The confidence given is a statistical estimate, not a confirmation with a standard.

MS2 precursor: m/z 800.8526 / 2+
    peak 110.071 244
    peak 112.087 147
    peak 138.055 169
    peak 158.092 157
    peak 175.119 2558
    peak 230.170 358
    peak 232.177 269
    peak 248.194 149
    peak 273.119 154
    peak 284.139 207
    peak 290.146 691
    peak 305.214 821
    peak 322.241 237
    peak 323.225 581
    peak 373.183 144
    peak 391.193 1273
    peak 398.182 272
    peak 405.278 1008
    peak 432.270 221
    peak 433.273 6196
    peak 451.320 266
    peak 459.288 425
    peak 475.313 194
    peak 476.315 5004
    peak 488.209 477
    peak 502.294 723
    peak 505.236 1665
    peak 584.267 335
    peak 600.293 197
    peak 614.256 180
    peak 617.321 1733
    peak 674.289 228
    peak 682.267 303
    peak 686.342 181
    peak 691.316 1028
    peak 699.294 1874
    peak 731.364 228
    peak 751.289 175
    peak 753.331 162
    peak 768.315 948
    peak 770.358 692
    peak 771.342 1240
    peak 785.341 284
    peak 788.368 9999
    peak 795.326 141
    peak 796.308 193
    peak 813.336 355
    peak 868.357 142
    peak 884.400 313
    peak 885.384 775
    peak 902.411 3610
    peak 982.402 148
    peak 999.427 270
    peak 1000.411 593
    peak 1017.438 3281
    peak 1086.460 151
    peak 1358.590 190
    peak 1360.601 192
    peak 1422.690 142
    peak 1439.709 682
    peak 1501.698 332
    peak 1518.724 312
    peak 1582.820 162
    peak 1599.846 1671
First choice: (tmtpro)-QC(triox)DNPWNTDR [high]
Chemical formula: C58[13C]7H98N18[15N]2O25S; Mass error: -0.1 ppm; Explained intensity: 71%; Bond coverage: 9 of 9; Taxon: Rattus norvegicus; Observed mass: 1599.691 Da; Residues whose order the peaks leave open: none
Peak identities:
175.119	y1
290.146	y2
391.193	y3
505.236	y4
691.316	y5
788.368	y6
902.411	y7
1017.438	y8
433.273	b1
584.267	b2
699.294	b3
813.336	b4
158.092	y1-NH3
273.119	y2-NH3
373.183	y3-H2O
488.209	y4-NH3
674.289	y5-NH3
770.358	y6-H2O
771.342	y6-NH3
884.400	y7-H2O
885.384	y7-NH3
999.427	y8-H2O
1000.411	y8-NH3
682.267	b3-NH3
795.326	b4-H2O
796.308	b4-NH3
405.278	a1
785.341	a4
284.139	int(PW)
398.182	int(NPW)
614.256	int(PWNTD)
112.087	immonium R-NH3
305.214	cleaved tag

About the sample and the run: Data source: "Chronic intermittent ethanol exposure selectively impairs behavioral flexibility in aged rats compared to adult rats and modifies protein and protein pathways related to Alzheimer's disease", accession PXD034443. Species of origin: Rattus norvegicus. Recorded for this sample: material: hippocampus; time: aged (70 weeks old at start); tmt mix: ethanol gavage and water gavage rats; fraction: 10. The proteins were cleaved with trypsin. Instrument: Q Exactive HF.